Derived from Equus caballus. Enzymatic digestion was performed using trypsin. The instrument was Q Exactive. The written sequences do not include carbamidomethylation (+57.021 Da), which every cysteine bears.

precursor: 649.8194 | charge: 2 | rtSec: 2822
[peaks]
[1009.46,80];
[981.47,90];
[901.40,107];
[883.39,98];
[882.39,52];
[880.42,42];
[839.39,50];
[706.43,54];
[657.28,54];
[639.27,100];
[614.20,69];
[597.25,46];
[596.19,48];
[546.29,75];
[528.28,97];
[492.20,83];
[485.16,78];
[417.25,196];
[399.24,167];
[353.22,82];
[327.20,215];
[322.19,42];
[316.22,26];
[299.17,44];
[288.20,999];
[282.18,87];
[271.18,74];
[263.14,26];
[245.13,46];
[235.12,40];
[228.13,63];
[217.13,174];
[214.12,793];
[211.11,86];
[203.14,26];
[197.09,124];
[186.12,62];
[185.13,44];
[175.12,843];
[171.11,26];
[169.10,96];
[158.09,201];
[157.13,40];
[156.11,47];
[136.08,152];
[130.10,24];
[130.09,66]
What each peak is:
| m/z | ion |
|---|---|
| 175.12 | y1 +R |
| 288.20 | y2 +L |
| 417.25 | y3 +E |
| 657.28 | y5 +SE[Cation:Al] |
| 901.40 | y7 +PF |
| 214.12 | b2 +VN |
| 327.20 | b3 +L |
| 882.39 | b8 |
| 158.09 | y1-NH3 |
| 271.18 | y2-NH3 |
| 399.24 | y3-H2O |
| 639.27 | y5-H2O |
| 883.39 | y7-H2O |
| 197.09 | b2-NH3 |
| 186.12 | a2 |
| 157.13 | LA-CO internal |
| 169.10 | AP internal |
| 185.13 | LA internal |
| 217.13 | PF-CO internal |
| 228.13 | NL internal |
| 245.13 | PF internal |
| 282.18 | LAP internal |
| 299.17 | NLA internal |
| 485.16 | PFSE[Cation:Al] internal |
| 614.20 | PFSE[Cation:Al]E internal |
Best candidate: VNLAPFSEELR with an aluminium ion in place of three protons (+23.958 Da); the site is not settled (0.90)
From protein: Apolipoprotein A-I (APOA1, A0A9L0RR06)
Protein's organism: Equus caballus
Measured neutral mass: 1297.624 Da